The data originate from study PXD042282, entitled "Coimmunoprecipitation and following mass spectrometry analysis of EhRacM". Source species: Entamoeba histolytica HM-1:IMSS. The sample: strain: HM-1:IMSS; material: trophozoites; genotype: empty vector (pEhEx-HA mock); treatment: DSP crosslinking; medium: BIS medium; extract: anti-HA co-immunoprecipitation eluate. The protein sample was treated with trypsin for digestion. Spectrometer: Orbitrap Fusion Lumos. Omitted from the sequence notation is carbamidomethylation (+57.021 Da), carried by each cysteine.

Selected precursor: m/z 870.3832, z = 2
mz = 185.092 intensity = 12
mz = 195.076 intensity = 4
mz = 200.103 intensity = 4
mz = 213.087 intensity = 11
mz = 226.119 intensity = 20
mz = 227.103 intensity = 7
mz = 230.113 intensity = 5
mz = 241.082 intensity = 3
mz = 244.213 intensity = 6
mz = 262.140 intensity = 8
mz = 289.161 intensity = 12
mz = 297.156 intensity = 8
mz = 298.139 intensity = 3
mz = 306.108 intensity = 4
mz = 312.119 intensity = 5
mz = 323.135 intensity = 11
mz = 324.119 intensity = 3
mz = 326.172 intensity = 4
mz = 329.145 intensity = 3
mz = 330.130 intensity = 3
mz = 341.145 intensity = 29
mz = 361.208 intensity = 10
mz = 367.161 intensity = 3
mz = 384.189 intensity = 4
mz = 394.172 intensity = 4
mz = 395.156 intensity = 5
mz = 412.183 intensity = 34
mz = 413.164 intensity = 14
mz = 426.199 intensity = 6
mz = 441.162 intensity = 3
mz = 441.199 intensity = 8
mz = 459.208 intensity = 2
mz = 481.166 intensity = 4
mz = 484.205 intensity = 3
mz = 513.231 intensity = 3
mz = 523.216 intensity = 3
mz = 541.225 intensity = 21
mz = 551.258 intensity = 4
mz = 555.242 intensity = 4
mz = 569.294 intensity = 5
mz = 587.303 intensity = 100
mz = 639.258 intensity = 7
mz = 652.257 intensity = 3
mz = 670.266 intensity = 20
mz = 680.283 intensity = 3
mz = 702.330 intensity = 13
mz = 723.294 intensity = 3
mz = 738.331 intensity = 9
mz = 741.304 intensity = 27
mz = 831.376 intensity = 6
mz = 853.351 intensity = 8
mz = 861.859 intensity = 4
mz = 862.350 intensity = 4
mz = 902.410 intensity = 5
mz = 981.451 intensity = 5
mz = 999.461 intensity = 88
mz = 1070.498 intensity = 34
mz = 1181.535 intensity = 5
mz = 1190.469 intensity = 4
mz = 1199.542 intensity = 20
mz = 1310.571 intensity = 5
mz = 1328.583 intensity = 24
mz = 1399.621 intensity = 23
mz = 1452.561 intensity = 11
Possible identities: {"DPQAEEAPAEDPEVDK": "firm"}
Modified residues: none
Calculated monoisotopic mass: 1738.7534 Da
Mass error: -0.9 ppm
Matched intensity: 88%
Bonds covered: 12 of 15
Taxon: Entamoeba histolytica
Interpreted peaks: y2+ 262.140; y3+ 361.208; y5+ 587.303; y6+ 702.330; y7+ 831.376; y8+ 902.410; y9+ 999.461; y10+ 1070.498; y11+ 1199.542; y12+ 1328.583; y13+ 1399.621; b2+ 213.087; b3+ 341.145; b4+ 412.183; b5+ 541.225; b6+ 670.266; b7+ 741.304; y5-H2O+ 569.294; y9-H2O+ 981.451; y11-H2O+ 1181.535; y12-H2O+ 1310.571; b2-H2O+ 195.076; b3-H2O+ 323.135; b3-NH3+ 324.119; b4-H2O+ 394.172; b4-NH3+ 395.156; b5-H2O+ 523.216; b6-H2O+ 652.257; b7-H2O+ 723.294; a2+ 185.092; a4+ 384.189; a5+ 513.231; internal QA 200.103; internal PQ 226.119; internal PE 227.103; internal PQA 297.156; internal EAP 298.139; internal AEE-H2O 312.119; internal PEV 326.172; internal QAE 329.145; internal AEE 330.130; internal PAED 413.164; internal PQAE 426.199; internal DPEV 441.199; internal PQAEE 555.242; internal PAEDPE 639.258